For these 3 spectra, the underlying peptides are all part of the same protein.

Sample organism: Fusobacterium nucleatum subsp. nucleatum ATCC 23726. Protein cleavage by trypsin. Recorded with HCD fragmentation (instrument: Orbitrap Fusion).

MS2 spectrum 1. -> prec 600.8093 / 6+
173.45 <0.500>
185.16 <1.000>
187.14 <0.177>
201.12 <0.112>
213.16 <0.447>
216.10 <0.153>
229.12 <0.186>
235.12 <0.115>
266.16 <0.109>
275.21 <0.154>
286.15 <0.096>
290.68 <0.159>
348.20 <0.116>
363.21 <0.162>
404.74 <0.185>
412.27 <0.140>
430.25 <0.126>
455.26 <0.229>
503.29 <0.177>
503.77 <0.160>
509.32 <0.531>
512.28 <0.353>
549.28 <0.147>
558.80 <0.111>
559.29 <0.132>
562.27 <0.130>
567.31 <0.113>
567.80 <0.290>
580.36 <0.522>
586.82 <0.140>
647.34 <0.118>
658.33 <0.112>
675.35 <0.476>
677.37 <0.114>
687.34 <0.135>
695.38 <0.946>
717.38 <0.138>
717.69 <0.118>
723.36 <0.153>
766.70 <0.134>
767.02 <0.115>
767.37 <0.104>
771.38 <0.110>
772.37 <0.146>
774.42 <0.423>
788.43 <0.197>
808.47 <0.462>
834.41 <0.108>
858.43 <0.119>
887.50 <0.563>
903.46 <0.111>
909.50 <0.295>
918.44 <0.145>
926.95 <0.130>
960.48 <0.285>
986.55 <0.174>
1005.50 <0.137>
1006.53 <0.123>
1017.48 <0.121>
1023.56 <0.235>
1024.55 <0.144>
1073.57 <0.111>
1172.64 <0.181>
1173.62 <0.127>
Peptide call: VLNDKFGIVEGLM[Oxidation]TTIHAYTNDQNTLDAPHKK (confident, 99%)
Fragment ions: 185.16 a2 | 201.12 VE-CO internal | 213.16 b2 | 216.10 TN internal | 229.12 VE internal | 235.12 PH internal | 266.16 HK internal | 275.21 y2 | 290.68 y5++ | 348.20 y6++ | 363.21 PHK internal | 404.74 y7++ | 412.27 y3 | 455.26 y8++ | 503.77 y9-NH3++ | 509.32 y4 | 512.28 y9++ | 567.31 y10-H2O++ | 567.80 y10-NH3++ | 580.36 y5 | 586.82 b11++ | 677.37 y6-H2O | 695.38 y6 | 723.36 y19+++ | 772.37 y20+++ | 774.42 b7 | 808.47 y7 | 858.43 y15++ | 887.50 b8 | 918.44 y16-NH3++ | 926.95 y16++ | 1006.53 y9-NH3 | 1023.56 y9 | 1172.64 b11

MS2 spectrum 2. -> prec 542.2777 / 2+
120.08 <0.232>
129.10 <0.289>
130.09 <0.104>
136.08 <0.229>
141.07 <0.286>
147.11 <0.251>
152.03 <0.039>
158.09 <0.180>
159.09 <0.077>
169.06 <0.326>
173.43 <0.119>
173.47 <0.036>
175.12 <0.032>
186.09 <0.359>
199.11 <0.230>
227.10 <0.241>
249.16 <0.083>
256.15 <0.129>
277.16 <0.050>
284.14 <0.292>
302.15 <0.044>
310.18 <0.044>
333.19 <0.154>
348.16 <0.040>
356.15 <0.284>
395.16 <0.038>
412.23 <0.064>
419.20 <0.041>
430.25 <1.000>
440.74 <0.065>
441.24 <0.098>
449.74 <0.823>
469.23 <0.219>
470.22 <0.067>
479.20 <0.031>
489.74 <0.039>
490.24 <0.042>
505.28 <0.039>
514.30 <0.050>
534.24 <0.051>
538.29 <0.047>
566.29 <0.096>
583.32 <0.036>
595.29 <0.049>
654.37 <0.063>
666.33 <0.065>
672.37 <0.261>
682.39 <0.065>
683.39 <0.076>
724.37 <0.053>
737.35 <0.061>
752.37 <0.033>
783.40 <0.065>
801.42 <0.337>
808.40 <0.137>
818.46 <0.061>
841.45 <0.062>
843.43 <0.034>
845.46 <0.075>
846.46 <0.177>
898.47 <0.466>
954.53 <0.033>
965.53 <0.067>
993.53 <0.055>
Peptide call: ANPEELPWK (confident, 99%)
Fragment ions: 129.10 y1-H2O | 130.09 y1-NH3 | 147.11 y1 | 158.09 a2 | 159.09 imm. W | 169.06 b2-NH3 | 186.09 b2 | 199.11 PE-CO internal | 227.10 PE internal | 256.15 PW-CO internal | 284.14 PW internal | 333.19 y2 | 356.15 PEE internal | 412.23 y3-H2O | 430.25 y3 | 440.74 y7-H2O++ | 449.74 y7++ | 469.23 PEEL internal | 654.37 y5-H2O | 672.37 y5 | 783.40 y6-H2O | 801.42 y6 | 898.47 y7

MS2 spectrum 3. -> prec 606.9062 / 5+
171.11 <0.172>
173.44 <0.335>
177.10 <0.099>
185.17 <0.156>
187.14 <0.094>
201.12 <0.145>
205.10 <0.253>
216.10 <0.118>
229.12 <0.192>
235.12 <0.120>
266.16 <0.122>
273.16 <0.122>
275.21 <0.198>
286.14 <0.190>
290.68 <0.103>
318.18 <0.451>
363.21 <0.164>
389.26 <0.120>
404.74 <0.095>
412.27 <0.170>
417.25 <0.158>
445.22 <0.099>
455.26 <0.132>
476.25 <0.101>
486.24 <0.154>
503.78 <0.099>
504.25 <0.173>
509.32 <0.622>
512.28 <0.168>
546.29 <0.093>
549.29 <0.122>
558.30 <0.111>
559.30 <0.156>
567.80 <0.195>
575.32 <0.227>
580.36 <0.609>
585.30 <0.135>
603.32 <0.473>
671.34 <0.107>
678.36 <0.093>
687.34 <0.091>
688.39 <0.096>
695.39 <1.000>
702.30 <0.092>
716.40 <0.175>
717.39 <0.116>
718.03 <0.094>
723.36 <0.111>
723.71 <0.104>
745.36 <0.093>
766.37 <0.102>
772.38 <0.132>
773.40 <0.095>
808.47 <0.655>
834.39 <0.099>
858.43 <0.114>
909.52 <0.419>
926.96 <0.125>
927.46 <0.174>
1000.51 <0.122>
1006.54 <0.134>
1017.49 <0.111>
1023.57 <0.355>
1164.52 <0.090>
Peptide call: FGIVEGLM[Oxidation]TTIHAYTNDQNTLDAPHKK (confident, 99%)
Fragment ions: 171.11 GI internal | 177.10 a2 | 201.12 VE-CO internal | 205.10 b2 | 216.10 TN internal | 229.12 VE internal | 235.12 PH internal | 266.16 HK internal | 275.21 y2 | 286.14 VEG internal | 290.68 y5++ | 318.18 b3 | 363.21 PHK internal | 389.26 a4 | 404.74 y7++ | 412.27 y3 | 417.25 b4 | 455.26 y8++ | 503.78 y9-NH3++ | 509.32 y4 | 512.28 y9++ | 546.29 b5 | 567.80 y10-NH3++ | 575.32 a6 | 580.36 y5 | 585.30 b6-H2O | 603.32 b6 | 678.36 y6-NH3 | 695.39 y6 | 716.40 b7 | 772.38 y20+++ | 808.47 y7 | 858.43 y15++ | 909.52 y8 | 926.96 y16++ | 927.46 y16++ isotope | 1006.54 y9-NH3 | 1023.57 y9

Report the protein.
Glyceraldehyde-3-phosphate dehydrogenase (gap, D5RAR0).

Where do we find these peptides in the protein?
ANPEELPWK (78-86), VLNDKFGIVEGLMTTIHAYTNDQNTLDAPHKK (162-193), FGIVEGLMTTIHAYTNDQNTLDAPHKK (167-193).

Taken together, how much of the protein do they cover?
A total of 41 of 335 residues (12%).